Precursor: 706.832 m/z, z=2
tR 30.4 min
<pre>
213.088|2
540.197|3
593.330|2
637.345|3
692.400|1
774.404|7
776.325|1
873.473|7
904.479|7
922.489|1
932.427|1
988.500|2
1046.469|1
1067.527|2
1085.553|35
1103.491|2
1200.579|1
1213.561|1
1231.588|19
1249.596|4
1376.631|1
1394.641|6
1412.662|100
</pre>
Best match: [-17.0265]-QTDPDVHRNGKY
Confidence: confident, 99%
Mods: cyclisation to pyroglutamate on the N-terminus; Theoretical neutral mass: 1411.6480 Da; Matched intensity: 88%; Bonds covered: 10 of 11; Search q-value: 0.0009; Neutral mass: 1411.649 Da; Order taken from the database: Q1-T2
Annotation: [(213.088, "b2"), (540.197, "b5"), (637.345, "y5"), (774.404, "y6"), (776.325, "b7"), (873.473, "y7"), (932.427, "b8"), (988.500, "y8"), (1046.469, "b9"), (1085.553, "y9"), (1103.491, "b10"), (1200.579, "y10"), (1231.588, "b11"), (1412.662, "precursor")]

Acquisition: The sample was taken from Homo sapiens. The sample: strain: HCT116; material: colon cancer cells. A protease was not used on the sample before the peptides were measured. Instrument: Orbitrap Fusion Lumos.